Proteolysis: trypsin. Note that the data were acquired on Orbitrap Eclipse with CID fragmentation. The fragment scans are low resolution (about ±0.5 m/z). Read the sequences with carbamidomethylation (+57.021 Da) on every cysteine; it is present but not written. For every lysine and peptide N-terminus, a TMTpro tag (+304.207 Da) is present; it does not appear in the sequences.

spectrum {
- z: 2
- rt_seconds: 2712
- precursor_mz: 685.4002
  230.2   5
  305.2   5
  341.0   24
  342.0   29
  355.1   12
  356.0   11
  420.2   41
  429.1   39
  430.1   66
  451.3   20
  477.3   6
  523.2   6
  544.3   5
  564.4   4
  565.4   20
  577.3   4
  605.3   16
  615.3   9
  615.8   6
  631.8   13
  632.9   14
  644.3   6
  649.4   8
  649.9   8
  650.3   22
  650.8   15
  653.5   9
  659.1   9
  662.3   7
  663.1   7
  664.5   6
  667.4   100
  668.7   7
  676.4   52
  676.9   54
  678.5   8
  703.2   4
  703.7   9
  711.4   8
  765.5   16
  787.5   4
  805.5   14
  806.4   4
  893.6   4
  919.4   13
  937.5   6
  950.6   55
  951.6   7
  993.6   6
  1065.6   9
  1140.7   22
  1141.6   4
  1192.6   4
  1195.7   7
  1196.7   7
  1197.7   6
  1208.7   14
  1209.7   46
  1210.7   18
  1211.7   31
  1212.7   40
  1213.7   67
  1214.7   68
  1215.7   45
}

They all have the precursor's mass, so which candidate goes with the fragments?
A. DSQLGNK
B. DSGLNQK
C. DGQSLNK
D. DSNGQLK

C

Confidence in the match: 0.99
Annotation: 420.2 = b1, 451.3 = y1, 477.3 = b2, 565.4 = y2, 577.3 = a3, 605.3 = b3, 664.5 = a4, 676.4 = precursor-H2O(2+), 678.5 = y3, 765.5 = y4, 787.5 = b5-H2O, 805.5 = b5, 806.4 = b5+i, 893.6 = y5, 919.4 = b6, 950.6 = y6, 951.6 = y6+i